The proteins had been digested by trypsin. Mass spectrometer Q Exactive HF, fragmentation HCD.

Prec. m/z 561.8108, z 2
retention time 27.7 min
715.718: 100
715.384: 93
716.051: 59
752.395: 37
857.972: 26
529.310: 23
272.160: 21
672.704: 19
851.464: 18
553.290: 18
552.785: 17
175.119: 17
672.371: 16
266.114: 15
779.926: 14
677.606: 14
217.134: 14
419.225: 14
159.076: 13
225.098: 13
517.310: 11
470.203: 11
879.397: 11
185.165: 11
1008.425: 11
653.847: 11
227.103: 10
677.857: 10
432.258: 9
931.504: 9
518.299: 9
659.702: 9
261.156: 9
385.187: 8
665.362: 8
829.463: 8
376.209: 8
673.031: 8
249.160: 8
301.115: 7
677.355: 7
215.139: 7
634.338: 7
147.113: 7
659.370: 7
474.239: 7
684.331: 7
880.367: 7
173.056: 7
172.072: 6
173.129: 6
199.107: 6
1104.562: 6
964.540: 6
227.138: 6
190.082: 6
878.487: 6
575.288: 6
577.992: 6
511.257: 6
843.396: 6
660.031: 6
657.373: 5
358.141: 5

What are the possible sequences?
- SALVSFVSANK - 0.99

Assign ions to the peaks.
y1 147.113; b2 159.076; y2 261.156; b3 272.160; y4 419.225; y5 518.299; y6 665.362; y7 752.395; y8 851.464; y9 964.540

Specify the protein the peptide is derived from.
Protein disulfide isomerase-like 1-4 (PDIL1-4, Q9FF55), residues 301 to 311; number of other genes with the same peptide: 1.

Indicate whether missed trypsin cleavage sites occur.
It has none.

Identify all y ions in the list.
y1, y2, y4, y5, y6, y7, y8 and y9.